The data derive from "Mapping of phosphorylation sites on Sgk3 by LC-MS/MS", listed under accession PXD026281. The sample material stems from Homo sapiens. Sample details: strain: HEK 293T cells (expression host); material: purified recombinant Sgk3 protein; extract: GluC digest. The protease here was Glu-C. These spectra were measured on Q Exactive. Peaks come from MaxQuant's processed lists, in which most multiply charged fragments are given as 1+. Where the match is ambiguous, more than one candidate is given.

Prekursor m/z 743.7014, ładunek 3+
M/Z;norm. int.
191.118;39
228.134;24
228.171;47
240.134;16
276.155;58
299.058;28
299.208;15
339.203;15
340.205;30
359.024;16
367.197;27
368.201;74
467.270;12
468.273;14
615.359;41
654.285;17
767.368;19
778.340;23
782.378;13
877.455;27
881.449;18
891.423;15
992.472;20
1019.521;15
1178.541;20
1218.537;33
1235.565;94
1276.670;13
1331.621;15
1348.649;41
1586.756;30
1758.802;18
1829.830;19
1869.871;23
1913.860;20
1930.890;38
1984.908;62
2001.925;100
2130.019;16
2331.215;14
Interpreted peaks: 615.359 [y5], 877.455 [y7], 992.472 [y8], 1178.541 [y10], 1235.565 [y11], 1348.649 [y12], 1586.756 [y14], 1758.802 [y16], 1829.830 [y17], 1930.890 [y18], 2001.925 [y19], 2130.019 [y20], 228.171 [b2], 299.208 [b3], 881.449 [b9], 1218.537 [y11-NH3], 1331.621 [y12-NH3], 1913.860 [y18-NH3], 1984.908 [y19-NH3], 228.134 [int. LGG]
Possible identities: {"VKATAGDTHLGGEDFDNRLVN": "firm, 99%"}
Error: +0.1 ppm | Bonds covered: 12 of 20 | Peptide ends: one end was not made by the enzyme